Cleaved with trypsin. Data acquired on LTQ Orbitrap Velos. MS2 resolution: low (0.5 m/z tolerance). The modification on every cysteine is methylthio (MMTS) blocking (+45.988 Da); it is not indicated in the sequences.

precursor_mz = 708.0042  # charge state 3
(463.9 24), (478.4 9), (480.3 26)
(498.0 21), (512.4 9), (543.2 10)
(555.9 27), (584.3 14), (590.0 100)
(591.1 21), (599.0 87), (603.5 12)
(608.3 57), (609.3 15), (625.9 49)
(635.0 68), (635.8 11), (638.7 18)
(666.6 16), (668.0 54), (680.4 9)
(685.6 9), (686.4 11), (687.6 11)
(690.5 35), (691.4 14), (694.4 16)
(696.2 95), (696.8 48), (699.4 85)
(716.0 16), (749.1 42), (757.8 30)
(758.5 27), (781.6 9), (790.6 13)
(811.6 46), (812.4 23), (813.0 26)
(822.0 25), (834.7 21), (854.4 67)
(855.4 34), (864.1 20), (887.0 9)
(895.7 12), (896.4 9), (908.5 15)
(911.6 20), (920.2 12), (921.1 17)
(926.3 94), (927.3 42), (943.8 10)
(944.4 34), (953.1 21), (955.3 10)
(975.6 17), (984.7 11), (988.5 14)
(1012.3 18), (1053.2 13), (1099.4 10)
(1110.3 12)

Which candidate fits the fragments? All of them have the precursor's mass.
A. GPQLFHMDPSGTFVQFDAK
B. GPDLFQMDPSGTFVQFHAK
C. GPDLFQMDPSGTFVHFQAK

GPQLFHMDPSGTFVQFDAK, labeled A. The counts of b and y ions that match are 27 for A, 4 for B and 4 for C.

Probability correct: 99%
Assigned peaks:
ion	m/z
y_4	480.3
y_5	608.3
y_7	854.4
y_8	955.3
y_8 2+	478.4
y_11 2+	599.0
y_14 2+	790.6
y_15 2+	864.1
y_17 2+	984.7
b_5	543.2
b_6	680.4
b_8	926.3
b_8 2+	463.9
b_9 2+	512.4
b_10 2+	555.9
b_11 2+	584.3
b_12 2+	635.0
b_14 2+	757.8
b_15 2+	822.0
b_16 2+	895.7
b_17 2+	953.1
b_18 2+	988.5
b_8-H2O	908.5
b_12-H2O 2+	625.9
y_5 iso1	609.3
y_7 iso1	855.4
b_8 iso1	927.3